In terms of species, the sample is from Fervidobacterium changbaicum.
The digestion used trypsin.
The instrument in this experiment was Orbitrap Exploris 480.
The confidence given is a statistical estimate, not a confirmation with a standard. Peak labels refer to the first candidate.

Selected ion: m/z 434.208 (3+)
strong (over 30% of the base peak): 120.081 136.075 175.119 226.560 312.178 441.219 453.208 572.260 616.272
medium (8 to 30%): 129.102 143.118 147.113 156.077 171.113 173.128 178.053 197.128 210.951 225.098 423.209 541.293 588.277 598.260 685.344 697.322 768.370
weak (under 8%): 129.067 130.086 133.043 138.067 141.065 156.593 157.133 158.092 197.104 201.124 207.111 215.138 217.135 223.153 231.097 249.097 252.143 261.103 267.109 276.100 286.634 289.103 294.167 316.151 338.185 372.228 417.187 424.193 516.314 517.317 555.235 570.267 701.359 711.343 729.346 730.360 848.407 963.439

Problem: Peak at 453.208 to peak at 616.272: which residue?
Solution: The spacing comes out at 163.064. That corresponds to tyrosine (Y), residue mass 163.063.

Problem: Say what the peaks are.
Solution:
  175.119 y1
  312.178 y2
  156.593 y2^2+
  441.219 y3
  572.260 y4
  286.634 y4^2+
  685.344 y5
  848.407 y6
  963.439 y7
  225.098 b2
  338.185 b3
  453.208 b4
  616.272 b5
  158.092 y1-17
  294.167 y2-18
  423.209 y3-18
  424.193 y3-17
  555.235 y4-17
  598.260 b5-18
  711.343 b6-18
  197.104 a2
  588.277 a5
  173.128 internal SI-28
  201.124 internal SI
  249.097 internal EH-18
  267.109 internal EH
  316.151 internal SID
  136.075 Y immonium

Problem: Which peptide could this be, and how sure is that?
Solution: HSIDYLMEHR
P(correct): 99%

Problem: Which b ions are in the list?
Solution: b2, b3, b4 and b5.

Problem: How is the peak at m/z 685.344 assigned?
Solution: Peak at m/z 685.344, assigned y5: the last 5 residues (LMEHR), charge 1+.

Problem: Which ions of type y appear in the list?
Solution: y1, y2, y3, y4, y5, y6 and y7.

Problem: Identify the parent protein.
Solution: Asparagine--tRNA ligase (asnS, A0ABX5QS12), residues 110 to 119.